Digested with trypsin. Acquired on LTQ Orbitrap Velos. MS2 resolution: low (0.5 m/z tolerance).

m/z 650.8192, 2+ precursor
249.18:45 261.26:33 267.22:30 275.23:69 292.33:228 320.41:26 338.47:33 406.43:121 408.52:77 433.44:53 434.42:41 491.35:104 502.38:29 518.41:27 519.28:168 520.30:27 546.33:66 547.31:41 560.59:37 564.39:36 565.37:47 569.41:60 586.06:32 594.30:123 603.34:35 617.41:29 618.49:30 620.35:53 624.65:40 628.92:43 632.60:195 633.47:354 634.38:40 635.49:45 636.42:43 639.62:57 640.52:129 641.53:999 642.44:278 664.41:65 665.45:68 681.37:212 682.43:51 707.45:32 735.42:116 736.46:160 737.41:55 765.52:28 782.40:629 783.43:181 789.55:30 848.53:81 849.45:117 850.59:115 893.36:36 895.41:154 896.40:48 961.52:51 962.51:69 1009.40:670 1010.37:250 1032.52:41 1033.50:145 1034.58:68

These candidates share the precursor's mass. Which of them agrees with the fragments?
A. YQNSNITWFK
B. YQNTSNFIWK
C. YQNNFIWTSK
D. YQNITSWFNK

Best fit: D

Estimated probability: 99%
Interpreted peaks:
* 261.26 = y2
* 594.30 = y4
* 681.37 = y5
* 782.40 = y6
* 895.41 = y7
* 1009.40 = y8
* 292.33 = b2
* 406.43 = b3
* 519.28 = b4
* 620.35 = b5
* 707.45 = b6
* 893.36 = b7
* 664.41 = y5-NH3
* 275.23 = b2-NH3
* 502.38 = b4-NH3
* 603.34 = b5-NH3
* 491.35 = a4
* 641.53 = precursor-H2O++
* 520.30 = b4 iso1
* 682.43 = y5 iso1
* 783.43 = y6 iso1
* 896.40 = y7 iso1
* 1010.37 = y8 iso1